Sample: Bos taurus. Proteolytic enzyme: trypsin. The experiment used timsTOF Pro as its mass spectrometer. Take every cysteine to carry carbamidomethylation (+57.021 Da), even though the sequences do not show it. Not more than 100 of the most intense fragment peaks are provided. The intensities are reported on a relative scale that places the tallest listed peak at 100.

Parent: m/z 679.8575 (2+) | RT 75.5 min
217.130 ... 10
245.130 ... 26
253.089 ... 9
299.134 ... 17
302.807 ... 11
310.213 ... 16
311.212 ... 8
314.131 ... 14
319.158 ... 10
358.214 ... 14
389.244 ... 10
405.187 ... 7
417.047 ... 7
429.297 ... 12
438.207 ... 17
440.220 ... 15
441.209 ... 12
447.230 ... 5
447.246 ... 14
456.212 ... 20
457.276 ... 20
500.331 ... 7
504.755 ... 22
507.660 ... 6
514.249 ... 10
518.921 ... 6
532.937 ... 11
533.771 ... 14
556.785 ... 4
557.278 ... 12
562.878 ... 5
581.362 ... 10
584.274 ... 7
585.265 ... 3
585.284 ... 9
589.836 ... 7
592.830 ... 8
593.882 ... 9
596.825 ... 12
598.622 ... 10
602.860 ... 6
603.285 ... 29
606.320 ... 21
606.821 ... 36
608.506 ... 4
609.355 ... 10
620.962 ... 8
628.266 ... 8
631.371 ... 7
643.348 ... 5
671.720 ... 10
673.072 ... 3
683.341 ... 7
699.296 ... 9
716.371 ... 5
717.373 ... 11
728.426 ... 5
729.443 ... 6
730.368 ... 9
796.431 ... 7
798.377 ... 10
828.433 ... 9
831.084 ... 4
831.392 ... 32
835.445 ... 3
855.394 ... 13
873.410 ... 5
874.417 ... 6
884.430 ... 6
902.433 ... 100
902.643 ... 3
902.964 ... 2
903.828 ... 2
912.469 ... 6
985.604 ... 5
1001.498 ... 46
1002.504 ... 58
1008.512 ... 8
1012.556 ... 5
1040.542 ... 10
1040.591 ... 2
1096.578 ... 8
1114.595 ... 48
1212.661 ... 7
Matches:
- FPLVADLFHDGK (prob. 99%)
PTMs: none | Theoretical neutral mass: 1357.7030 Da | Protein: Unconventional myosin-Vb (MYO5B, A0A3Q1MKF2) | Residues: 585-596 | Organism: Bos taurus
Ions assigned: a2 217.130, b2 245.130, internal HD 253.089, internal PLV 310.213, y3 319.158, b3 358.214, y4-H2O 438.207, y4 456.212, b4 457.276, y5-H2O 585.284, y5 603.285, y11²⁺ 606.320, internal PLVADL 609.355, b6 643.348, y6 716.371, y7 831.392, y8-H2O 884.430, y8 902.433, y9 1001.498, a9 1012.556, b9 1040.542, y10-H2O 1096.578, y10 1114.595